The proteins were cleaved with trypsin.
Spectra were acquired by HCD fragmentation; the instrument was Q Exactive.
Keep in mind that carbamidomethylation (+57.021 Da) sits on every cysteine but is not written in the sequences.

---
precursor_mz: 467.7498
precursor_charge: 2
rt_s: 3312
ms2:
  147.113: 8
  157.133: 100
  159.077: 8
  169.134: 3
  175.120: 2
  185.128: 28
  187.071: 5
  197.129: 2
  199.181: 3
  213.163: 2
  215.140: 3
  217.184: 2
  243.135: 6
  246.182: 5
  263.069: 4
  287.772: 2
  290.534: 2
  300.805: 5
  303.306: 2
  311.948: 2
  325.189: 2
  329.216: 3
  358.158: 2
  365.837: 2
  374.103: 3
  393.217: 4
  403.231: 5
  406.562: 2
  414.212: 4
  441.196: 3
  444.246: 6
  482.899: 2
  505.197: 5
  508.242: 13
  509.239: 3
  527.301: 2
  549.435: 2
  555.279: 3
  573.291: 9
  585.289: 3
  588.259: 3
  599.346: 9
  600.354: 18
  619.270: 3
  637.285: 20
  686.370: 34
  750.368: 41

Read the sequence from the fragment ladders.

Precursor m/z 467.7498, charge 2+, neutral mass 933.485 Da.

Reading from the C-terminal end, the y series starts at water plus a proton (19.018):
y1 147.113: +128.095 = K
y2 246.182: +99.069 = V
y3 393.217: +147.035 = M(+15.99)
y4 508.242: +115.025 = D
y5 637.285: +129.043 = E
y6 750.368: +113.083 = L/I
The last y ion falls 184.12 short of MH+, which corresponds to a gap, perhaps A + L/I

These steps get as far as <184.12>LEDM[Oxidation]VK, leaving the gaps open. Read L as L or I.

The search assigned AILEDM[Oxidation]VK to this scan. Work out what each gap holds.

AI accounts for the 184.12 gap (calc. 184.121).
Whole peptide: calculated 933.484 Da, measured 933.485.

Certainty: 0.99
Peak assignments: y1+ = 147.113, y2+ = 246.182, y3+ = 393.217, y4+ = 508.242, y5+ = 637.285, y6+ = 750.368, b2+ = 185.128, y3-CH4SO+ = 329.216, y4-CH4SO+ = 444.246, y5-CH4SO+ = 573.291, y5-H2O+ = 619.270, y6-CH4SO+ = 686.370, a2+ = 157.133, int LE-CO = 215.140, int LE = 243.135, int DM[Oxidation] = 263.069, int LED = 358.158, int LEDM[Oxidation] = 505.197